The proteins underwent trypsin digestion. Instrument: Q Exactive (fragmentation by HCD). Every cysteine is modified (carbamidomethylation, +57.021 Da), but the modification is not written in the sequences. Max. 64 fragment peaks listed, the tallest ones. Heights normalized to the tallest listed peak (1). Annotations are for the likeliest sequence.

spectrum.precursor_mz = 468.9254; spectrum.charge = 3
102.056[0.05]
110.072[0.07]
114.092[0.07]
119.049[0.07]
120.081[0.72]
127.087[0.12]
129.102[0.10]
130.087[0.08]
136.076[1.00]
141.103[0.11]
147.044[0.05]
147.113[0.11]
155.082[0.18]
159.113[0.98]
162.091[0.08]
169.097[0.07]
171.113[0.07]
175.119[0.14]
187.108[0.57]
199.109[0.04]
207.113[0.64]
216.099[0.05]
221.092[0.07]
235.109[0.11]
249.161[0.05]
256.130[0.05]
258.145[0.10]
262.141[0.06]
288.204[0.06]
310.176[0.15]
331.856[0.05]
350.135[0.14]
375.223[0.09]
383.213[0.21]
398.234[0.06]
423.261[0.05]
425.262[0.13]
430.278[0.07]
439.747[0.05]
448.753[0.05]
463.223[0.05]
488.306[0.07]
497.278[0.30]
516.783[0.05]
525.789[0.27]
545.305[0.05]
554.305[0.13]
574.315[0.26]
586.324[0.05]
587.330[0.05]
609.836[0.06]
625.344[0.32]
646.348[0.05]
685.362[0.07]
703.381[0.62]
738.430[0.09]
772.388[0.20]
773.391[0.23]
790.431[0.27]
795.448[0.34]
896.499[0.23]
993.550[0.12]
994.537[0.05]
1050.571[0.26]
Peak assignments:
| m/z | ion |
|---|---|
| 175.119 | y1 +R |
| 288.204 | y2 +L |
| 425.262 | y3 +H |
| 554.305 | y4 +E |
| 625.344 | y5 +A |
| 738.430 | y6 +L |
| 795.448 | y7 +G |
| 896.499 | y8 +T |
| 448.753 | y8(2+) |
| 993.550 | y9 +P |
| 497.278 | y9(2+) |
| 1050.571 | y10 +G |
| 525.789 | y10(2+) |
| 574.315 | y11(2+) +P |
| 383.213 | y11(3+) |
| 609.836 | y12(2+) +A |
| 187.108 | b2 +SV |
| 258.145 | b3 +A |
| 439.747 | y8-H2O(2+) |
| 516.783 | y10-H2O(2+) |
| 169.097 | b2-H2O |
| 159.113 | a2 |
| 127.087 | PG-CO internal |
| 155.082 | PG internal |
| 171.113 | VA internal |
| 199.109 | PT internal |
| 256.130 | GPT internal |
| 102.056 | E immonium |
| 110.072 | H immonium |
Peptide: SVAPGPTGLAEHLR
ID confidence: very high, 99%
Mods: none; Theoretical neutral mass: 1403.7521 Da; Precursor mass error: +1.6 ppm; Order not shown by the fragments: S1-V2
Looks chimeric with: YGEYLYK [z=2] - y1 147.113, b2 221.092, y2 310.176, b3 350.135, y3 423.261, y4 586.324, y6 772.388